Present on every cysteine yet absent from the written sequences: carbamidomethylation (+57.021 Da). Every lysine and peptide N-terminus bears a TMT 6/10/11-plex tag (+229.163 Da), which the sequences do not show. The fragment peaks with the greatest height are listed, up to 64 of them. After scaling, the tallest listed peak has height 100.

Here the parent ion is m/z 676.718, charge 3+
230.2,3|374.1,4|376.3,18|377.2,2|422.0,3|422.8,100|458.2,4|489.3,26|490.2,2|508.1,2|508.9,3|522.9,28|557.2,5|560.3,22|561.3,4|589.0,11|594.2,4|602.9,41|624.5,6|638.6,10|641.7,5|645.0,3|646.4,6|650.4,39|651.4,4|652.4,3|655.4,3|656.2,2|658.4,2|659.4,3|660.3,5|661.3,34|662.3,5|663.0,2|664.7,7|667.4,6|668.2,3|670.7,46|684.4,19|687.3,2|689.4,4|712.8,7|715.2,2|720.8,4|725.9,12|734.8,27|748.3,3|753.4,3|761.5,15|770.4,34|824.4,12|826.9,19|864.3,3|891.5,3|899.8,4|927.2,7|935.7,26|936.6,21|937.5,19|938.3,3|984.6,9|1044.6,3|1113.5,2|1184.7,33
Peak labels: 422.8 b4++ | 670.7 p-H2O+++ | 602.9 b7++ | 650.4 y9++ | 770.4 b10++ | 661.3 y4+ | 1184.7 y8+ | 522.9 b6++ | 734.8 b9++ | 489.3 y2+ | 560.3 y3+ | 826.9 b11++ | 684.4 b8++ | 376.3 y1+ | 761.5 b10-H2O++ | 824.4 y5+ | 725.9 b9-H2O++ | 984.6 y6+ | 662.3 y4+ 13C | 557.2 y7++ | 458.2 b5++ | 561.3 y3+ 13C | 1044.6 b6+ | 864.3 y11++ | 377.2 y1+ 13C | 490.2 y2+ 13C | 1113.5 y7+ | 658.4 b2+
Peptide: AKADAECYTALK - almost certain, 99%
PTMs: only the fixed ones
Formula: C81[13C]12H153N18[15N]3O26S
Calculated mass: 2027.1330 Da
Matched intensity: 73%
Bonds covered: 11 of 11
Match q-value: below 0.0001
Protein: Erlin-2 (Erlin2, Q8BFZ9)
Protein positions: 256-267
Precursor neutral mass: 2027.132 Da

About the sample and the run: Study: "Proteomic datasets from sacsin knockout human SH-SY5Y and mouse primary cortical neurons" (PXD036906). Organism: Mus musculus. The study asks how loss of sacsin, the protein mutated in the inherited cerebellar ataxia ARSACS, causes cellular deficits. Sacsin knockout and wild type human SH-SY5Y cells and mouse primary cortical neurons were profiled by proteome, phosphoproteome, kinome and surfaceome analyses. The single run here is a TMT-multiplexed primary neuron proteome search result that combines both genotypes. For digestion, trypsin was used. The experiment used CID for fragmentation. Low-resolution MS/MS; allow 0.5 m/z on fragment masses.